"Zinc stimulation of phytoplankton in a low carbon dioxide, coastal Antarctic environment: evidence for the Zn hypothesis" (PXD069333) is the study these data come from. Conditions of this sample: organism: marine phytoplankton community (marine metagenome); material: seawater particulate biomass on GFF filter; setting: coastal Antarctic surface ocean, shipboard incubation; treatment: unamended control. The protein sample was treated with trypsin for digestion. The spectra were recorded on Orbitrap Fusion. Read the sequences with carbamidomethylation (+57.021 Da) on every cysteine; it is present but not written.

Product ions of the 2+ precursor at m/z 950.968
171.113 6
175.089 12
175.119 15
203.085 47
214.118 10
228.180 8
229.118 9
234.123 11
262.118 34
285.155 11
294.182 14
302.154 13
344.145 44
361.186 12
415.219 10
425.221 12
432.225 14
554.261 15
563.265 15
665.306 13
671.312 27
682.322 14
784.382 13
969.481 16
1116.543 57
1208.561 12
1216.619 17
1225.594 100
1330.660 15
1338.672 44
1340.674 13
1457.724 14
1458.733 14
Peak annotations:
294.182 y2
425.221 y3
554.261 y4
682.322 y5
1225.594 y11
1338.672 y12
203.085 b2
302.154 b3
563.265 b5
1208.561 y11-NH3
175.089 a2
171.113 internal-AV
214.118 internal-VN
234.123 internal-NF-CO
262.118 internal-NF
285.155 internal-AVN
361.186 internal-VNF
432.225 internal-AVNF
Best hit: MAVNFIGNSTAIQEMFK
Chance of being right: 99%
Mods: none; Measured neutral mass: 1899.921 Da; Residues whose order the peaks leave open: M1-A2, N4-F5, G7-I12, F16-K17